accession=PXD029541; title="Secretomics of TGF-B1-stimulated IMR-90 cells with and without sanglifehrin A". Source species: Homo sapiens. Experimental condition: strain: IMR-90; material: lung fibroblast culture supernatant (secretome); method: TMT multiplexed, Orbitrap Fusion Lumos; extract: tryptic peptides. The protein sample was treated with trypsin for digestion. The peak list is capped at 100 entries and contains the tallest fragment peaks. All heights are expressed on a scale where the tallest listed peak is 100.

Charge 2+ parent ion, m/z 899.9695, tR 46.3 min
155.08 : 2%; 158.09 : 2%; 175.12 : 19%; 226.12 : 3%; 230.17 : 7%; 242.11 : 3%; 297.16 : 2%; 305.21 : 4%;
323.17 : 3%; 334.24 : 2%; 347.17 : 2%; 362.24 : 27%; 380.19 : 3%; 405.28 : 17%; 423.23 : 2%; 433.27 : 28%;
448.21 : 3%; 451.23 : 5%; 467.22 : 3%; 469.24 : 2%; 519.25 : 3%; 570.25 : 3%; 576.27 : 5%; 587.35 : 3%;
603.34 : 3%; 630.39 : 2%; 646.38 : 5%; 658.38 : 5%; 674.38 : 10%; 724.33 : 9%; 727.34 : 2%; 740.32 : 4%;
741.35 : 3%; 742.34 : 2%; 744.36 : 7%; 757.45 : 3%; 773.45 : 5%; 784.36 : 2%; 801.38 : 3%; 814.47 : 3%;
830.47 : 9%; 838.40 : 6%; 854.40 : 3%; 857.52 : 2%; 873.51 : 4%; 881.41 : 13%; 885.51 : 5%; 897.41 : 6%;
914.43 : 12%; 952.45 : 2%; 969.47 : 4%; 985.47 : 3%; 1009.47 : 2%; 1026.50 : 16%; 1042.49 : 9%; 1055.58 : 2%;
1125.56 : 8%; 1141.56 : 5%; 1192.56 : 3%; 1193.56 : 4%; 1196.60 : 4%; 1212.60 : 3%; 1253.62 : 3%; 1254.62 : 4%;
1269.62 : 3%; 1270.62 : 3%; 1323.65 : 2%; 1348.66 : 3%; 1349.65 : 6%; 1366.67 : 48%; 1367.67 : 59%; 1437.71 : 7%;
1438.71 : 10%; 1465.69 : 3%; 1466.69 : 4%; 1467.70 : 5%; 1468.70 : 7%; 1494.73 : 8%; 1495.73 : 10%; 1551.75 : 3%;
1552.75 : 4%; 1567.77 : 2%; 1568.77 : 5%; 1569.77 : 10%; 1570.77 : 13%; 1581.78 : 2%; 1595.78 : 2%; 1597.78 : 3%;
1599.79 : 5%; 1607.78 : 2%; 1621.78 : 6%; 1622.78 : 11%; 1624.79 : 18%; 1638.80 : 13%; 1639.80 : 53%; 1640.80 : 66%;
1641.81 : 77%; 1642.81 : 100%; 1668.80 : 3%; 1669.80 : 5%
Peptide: (tmtpro)-GAPGAVGAP(ox)GPAGATGDR
Probability correct: 50%
Also possible: (tmtpro)-GAP(ox)GAVGAPGPAGATGDR 40%
Localization is not certain.
Protein match: Collagen alpha-2(I) chain (COL1A2, P08123)
Ions assigned (first sequence): y16+ M+1 (1367.67); y16+ (1366.67); b2+ (433.27); b1+ (362.24); y1+ (175.12); a2+ (405.28); y10+ (914.43); y17+ M+1 (1438.71); y12+ (1042.49); y17+ (1437.71); y8+ (744.36); y16-NH3+ (1349.65); y10-NH3+ (897.41); b5+ (658.38); y13+ (1141.56); y6+ (576.27); b8+ (885.51); intact tag (305.21); y9+ (801.38); b7+ (814.47); y11+ (985.47); int(APG) (226.12); y4+ (448.21); y15+ M+1 (1270.62); y16-H2O+ (1348.66); int(P(ox)GPAGA) (467.22); y15+ (1269.62); b4+ (587.35); b6+ (757.45); int(GAP(ox)) (242.11); y5+ (519.25); y14+ (1212.60); y3+ (347.17); y8-NH3+ (727.34); b10+ (1055.58); a5+ (630.39); int(APGA) (297.16); a8+ (857.52); a1+ (334.24); y1-NH3+ (158.09); y9-NH3+ (784.36)